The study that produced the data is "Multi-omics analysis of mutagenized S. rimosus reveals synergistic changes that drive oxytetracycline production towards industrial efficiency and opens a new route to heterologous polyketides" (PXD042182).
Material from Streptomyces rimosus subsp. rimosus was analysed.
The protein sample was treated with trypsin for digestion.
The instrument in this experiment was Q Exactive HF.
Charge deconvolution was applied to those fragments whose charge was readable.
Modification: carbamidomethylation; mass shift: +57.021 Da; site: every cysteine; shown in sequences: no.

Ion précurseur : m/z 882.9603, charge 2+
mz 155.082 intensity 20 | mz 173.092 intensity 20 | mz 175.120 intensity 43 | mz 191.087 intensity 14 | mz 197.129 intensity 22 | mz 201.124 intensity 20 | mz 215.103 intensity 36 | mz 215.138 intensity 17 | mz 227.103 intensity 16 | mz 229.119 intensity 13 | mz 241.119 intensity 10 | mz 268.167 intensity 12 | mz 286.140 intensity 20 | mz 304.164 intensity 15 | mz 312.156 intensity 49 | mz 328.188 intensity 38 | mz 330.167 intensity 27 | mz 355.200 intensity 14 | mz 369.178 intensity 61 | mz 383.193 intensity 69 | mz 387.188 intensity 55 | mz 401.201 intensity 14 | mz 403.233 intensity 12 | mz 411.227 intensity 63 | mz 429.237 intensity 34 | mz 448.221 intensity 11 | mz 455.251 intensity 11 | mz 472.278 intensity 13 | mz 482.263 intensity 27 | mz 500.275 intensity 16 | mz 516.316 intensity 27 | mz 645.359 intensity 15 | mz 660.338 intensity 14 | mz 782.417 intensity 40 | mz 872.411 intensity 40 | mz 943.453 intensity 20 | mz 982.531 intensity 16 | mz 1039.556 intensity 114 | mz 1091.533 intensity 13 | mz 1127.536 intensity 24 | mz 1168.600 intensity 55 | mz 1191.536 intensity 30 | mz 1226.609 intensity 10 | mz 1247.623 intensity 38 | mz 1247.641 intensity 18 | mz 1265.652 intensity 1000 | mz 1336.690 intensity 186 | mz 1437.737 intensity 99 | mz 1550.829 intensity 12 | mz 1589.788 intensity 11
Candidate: VDITAPEGVTHELVER
Estimated confidence: confident, 99%
PTMs: none
Bond coverage: 13 of 15
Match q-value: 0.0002
Protein match: FeS cluster assembly protein SufD (sufD, A0ABY3Z9H1)
Residues: 75-90
Residues the ladder does not order: V1-D2, V9-T10
What each peak is: [(155.08, "int TA-H2O"), (173.09, "int TA"), (175.12, "y1"), (197.13, "int IT-H2O"), (201.12, "int VT"), (215.10, "b2"), (215.14, "int IT"), (227.10, "int PE"), (229.12, "int DI"), (286.14, "int EGV"), (304.16, "y2"), (312.16, "int DIT-H2O"), (328.19, "b3"), (330.17, "int DIT"), (383.19, "int PEGV"), (387.19, "int EGVT"), (403.23, "y3"), (411.23, "b4-H2O"), (429.24, "b4"), (472.28, "a5"), (482.26, "b5-H2O"), (500.28, "b5"), (516.32, "y4"), (645.36, "y5"), (660.34, "y12-NH3²⁺"), (782.42, "y6"), (982.53, "y8"), (1039.56, "y9"), (1168.60, "y10"), (1247.64, "y11-H2O"), (1265.65, "y11"), (1336.69, "y12"), (1437.74, "y13"), (1550.83, "y14")]